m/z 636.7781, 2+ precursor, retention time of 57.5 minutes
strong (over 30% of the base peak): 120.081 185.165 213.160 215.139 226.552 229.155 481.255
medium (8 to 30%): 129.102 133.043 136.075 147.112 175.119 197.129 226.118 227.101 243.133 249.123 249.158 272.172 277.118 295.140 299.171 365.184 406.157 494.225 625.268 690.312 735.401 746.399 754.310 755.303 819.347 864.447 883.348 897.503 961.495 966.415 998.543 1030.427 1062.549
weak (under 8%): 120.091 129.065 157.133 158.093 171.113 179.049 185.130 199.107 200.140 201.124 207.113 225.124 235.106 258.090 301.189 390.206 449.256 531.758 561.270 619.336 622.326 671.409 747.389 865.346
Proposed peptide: EIFEEMEM[+15.9949]AK
Confidence in the match: 99%
PTMs: oxidation on M8
Precursor error: +0.2 ppm
Share of listed intensity explained: 42%
Cleavages seen: 7 of 9
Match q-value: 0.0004
From protein: Sodium:calcium antiporter (CBS1_09505, A0ABX5QU10)
Protein's organism: Fervidobacterium changbaicum
Fragment assignments:
* 147.112 = y1
* 365.184 = y3
* 494.225 = y4
* 625.268 = y5
* 754.310 = y6
* 883.348 = y7
* 1030.427 = y8
* 243.133 = b2
* 390.206 = b3
* 129.102 = y1-H2O
* 200.140 = y2-H2O
* 201.124 = y2-NH3
* 561.270 = y5-CH4SO
* 690.312 = y6-CH4SO
* 819.347 = y7-CH4SO
* 865.346 = y7-H2O
* 966.415 = y8-CH4SO
* 225.124 = b2-H2O
* 215.139 = a2
* 406.157 = FEE internal
* 120.081 = imm. F

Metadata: The origin of the sample is Fervidobacterium changbaicum. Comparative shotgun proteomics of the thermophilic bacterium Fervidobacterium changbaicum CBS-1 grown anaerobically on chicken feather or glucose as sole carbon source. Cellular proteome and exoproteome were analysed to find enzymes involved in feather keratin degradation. Conditions of this sample: strain: CBS-1; genome: CP026721. For digestion, trypsin was used. The data come from Orbitrap Exploris 480.